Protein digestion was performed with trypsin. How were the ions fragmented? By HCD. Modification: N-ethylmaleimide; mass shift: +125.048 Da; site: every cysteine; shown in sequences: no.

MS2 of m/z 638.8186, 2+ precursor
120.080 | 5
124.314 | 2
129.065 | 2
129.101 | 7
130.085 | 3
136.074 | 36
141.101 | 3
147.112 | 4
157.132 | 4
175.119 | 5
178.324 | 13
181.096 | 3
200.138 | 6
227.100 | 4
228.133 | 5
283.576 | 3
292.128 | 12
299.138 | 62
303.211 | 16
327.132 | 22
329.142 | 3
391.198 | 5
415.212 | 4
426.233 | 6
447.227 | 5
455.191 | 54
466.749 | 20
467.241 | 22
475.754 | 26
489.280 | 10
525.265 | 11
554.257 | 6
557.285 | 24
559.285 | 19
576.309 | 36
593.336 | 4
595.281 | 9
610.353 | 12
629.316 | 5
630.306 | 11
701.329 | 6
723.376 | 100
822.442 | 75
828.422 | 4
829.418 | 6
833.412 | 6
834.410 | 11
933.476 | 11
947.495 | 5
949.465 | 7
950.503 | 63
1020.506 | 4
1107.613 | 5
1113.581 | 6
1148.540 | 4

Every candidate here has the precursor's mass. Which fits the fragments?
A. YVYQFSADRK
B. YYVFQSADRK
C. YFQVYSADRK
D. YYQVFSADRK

Result: D, YYQVFSADRK. Ion matches (b and y): 9 for A, 10 for B, 7 for C and 13 for D.

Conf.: 0.99
Assignments: 147.112 (y1) | 303.211 (y2) | 489.280 (y4) | 576.309 (y5) | 723.376 (y6) | 822.442 (y7) | 950.503 (y8) | 475.754 (y8^2) | 557.285 (y9^2) | 327.132 (b2) | 455.191 (b3) | 554.257 (b4) | 701.329 (b5) | 129.101 (y1-H2O) | 130.085 (y1-NH3) | 559.285 (y5-NH3) | 933.476 (y8-NH3) | 466.749 (y8-H2O^2) | 467.241 (y8-NH3^2) | 299.138 (a2) | 630.306 (precursor-NH3^2) | 200.138 (internal QV-CO) | 228.133 (internal QV) | 292.128 (internal YQ) | 391.198 (internal YQV) | 120.080 (imm(F)) | 136.074 (imm(Y))